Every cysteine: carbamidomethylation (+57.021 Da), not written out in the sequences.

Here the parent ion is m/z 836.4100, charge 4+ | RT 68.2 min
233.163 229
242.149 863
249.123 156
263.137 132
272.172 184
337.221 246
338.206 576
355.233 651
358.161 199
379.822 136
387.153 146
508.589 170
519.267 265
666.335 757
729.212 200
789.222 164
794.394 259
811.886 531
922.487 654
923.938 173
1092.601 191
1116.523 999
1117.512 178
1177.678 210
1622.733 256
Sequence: QLIFTTEDNGKENKTPSSDAQDKQFGTWR isolated at M+1 - leaning; or QLIFTTEDN[+0.9840]GKENKTPSSDAQDKQFGTWR - doubtful
Source protein: Translin-associated protein X (TSNAX, Q99598); Taxon: Homo sapiens; Measured neutral mass: 3341.611 Da (M+1 peak)
Assignments under the best match:
233.163 229 unassigned
242.149 863 b2
249.123 156 int. FT
263.137 132 unassigned
272.172 184 unassigned
337.221 246 b3-H2O
338.206 576 b3-NH3
355.233 651 b3
358.161 199 unassigned
379.822 136 unassigned
387.153 146 int. PSSD
508.589 170 unassigned
519.267 265 y4
666.335 757 y5
729.212 200 unassigned
789.222 164 unassigned
794.394 259 y6
811.886 531 y14 2+
922.487 654 y7
923.938 173 unassigned
1092.601 191 unassigned
1116.523 999 unassigned
1117.512 178 unassigned
1177.678 210 unassigned
1622.733 256 unassigned

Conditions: Species: Homo sapiens. Recorded for this sample: material: cultured cells; fraction: HILIC fraction 13. Protease used: trypsin. How were the ions fragmented? By HCD.